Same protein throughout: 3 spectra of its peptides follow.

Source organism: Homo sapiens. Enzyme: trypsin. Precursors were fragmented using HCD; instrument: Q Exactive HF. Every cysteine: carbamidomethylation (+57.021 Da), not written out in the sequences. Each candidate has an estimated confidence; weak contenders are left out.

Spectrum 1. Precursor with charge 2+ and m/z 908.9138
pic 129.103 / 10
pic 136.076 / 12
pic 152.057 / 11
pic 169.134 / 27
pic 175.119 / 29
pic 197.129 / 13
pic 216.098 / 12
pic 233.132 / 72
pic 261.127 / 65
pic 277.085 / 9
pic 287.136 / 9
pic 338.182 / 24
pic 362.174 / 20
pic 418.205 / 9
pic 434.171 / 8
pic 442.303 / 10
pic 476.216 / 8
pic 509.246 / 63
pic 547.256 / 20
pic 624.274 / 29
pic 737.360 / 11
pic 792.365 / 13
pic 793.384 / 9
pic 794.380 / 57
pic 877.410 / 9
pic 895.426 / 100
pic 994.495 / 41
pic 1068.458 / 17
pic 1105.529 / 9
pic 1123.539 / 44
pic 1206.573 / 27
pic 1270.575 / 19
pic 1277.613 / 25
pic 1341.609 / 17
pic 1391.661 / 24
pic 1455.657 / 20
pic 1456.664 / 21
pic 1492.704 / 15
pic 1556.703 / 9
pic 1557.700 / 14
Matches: {"M[+15.9949]LTNAM[+15.9949]EVTGLDGNYR": "firm, 99%"}
Assignments: 175.12 is y1, 338.18 is y2, 509.25 is y4, 624.27 is y5, 737.36 is y6, 794.38 is y7, 895.43 is y8, 994.50 is y9, 1123.54 is y10, 1270.58 is y11, 1341.61 is y12, 1455.66 is y13, 1556.70 is y14, 261.13 is b2, 362.17 is b3, 476.22 is b4, 547.26 is b5, 877.41 is y8-H2O, 1105.53 is y10-H2O, 1206.57 is y11-CH4SO, 1277.61 is y12-CH4SO, 1391.66 is y13-CH4SO, 1492.70 is y14-CH4SO, 197.13 is b2-CH4SO, 233.13 is a2, 216.10 is int TN, 277.09 is int M[+15.9949]E, 287.14 is int TNA, 434.17 is int TNAM[+15.9949], 136.08 is Y immonium, 1456.66 is y13+i, 1557.70 is y14+i

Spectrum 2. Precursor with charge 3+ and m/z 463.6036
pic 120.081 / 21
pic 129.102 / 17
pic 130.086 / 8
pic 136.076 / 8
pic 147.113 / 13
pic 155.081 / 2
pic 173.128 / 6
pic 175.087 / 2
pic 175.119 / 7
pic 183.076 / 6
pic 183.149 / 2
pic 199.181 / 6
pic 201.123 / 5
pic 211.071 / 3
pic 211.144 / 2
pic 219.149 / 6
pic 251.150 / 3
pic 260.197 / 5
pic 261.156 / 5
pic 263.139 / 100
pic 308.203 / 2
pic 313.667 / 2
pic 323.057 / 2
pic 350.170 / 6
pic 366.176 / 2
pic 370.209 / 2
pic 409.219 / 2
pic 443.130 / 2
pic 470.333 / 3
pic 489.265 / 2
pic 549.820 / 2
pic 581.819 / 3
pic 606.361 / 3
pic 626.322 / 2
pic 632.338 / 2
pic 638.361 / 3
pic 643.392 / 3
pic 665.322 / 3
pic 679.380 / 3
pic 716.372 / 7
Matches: {"LIRPYM[+15.9949]EPILK": "firm, 99%"}
Assignments: 147.11 is y1, 260.20 is y2, 470.33 is y4, 581.82 is y9²⁺, 638.36 is y10²⁺, 643.39 is b5, 129.10 is y1-H2O, 130.09 is y1-NH3, 549.82 is y9-CH4SO²⁺, 606.36 is y10-CH4SO²⁺, 199.18 is a2, 136.08 is Y immonium

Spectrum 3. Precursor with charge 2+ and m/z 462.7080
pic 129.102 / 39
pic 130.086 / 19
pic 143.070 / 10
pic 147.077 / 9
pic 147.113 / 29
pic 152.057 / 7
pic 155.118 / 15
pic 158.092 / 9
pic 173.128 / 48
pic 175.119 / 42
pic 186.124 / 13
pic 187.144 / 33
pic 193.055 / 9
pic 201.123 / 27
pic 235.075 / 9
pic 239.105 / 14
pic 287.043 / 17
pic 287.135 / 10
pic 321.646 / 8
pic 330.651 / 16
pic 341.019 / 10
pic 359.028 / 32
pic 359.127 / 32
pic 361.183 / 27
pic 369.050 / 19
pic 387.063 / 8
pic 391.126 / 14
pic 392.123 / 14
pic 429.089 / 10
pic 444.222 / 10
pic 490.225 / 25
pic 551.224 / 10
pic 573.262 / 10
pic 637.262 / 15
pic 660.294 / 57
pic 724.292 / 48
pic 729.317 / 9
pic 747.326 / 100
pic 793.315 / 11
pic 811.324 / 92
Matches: {"ISSM[+15.9949]EGER": "firm, 99%"}
Assignments: 175.12 is y1, 361.18 is y3, 490.23 is y4, 637.26 is y5, 724.29 is y6, 811.32 is y7, 201.12 is b2, 158.09 is y1-NH3, 287.14 is y2-NH3, 573.26 is y5-CH4SO, 660.29 is y6-CH4SO, 747.33 is y7-CH4SO, 793.32 is y7-H2O, 173.13 is a2

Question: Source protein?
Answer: Serine/threonine-protein kinase mTOR (MTOR, P42345).